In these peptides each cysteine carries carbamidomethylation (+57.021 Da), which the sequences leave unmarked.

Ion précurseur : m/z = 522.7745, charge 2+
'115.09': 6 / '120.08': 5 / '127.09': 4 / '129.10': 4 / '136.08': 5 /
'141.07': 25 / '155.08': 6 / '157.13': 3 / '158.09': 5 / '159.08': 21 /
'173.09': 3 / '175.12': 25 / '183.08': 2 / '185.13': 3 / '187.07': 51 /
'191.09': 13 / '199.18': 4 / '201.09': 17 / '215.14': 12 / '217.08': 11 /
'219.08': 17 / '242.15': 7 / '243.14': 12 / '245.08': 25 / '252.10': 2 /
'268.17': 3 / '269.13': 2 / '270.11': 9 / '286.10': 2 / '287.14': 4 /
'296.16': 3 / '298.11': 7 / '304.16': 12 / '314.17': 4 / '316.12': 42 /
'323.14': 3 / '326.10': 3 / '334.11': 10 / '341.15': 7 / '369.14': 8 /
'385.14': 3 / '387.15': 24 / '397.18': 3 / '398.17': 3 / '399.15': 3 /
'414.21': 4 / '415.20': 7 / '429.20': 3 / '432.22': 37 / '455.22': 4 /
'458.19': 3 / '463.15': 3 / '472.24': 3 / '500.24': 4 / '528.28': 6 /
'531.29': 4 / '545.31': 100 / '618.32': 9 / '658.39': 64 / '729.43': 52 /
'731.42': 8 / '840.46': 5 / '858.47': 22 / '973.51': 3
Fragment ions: 175.12 y(1) +R | 304.16 y(2) +E | 432.22 y(3) +Q | 545.31 y(4) +L | 658.39 y(5) +I | 729.43 y(6) +A | 858.47 y(7) +E | 973.51 y(8) +D | 187.07 b(2) +AD | 316.12 b(3) +E | 387.15 b(4) +A | 500.24 b(5) +I | 158.09 y(1)-NH3 | 287.14 y(2)-NH3 | 414.21 y(3)-H2O | 415.20 y(3)-NH3 | 528.28 y(4)-NH3 | 840.46 y(7)-H2O | 298.11 b(3)-H2O | 369.14 b(4)-H2O | 159.08 a(2) | 472.24 a(5) | 157.13 internal-AI-CO | 173.09 internal-EA-CO | 183.08 internal-EA-H2O | 185.13 internal-AI | 201.09 internal-EA | 217.08 internal-DE-CO | 242.15 internal-LQ | 245.08 internal-DE | 296.16 internal-EAI-H2O | 314.17 internal-EAI | 429.20 internal-DEAI
Putative peptide: ADEAILQER, probability 0.99
Molecular formula: C43H73N13O17
Backbone bonds with an ion: 8 of 8
Observed mass: 1043.534 Da
Order not shown by the fragments: none

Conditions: The sample was sourced from Homo sapiens. The technique used to fragment the peptides was HCD.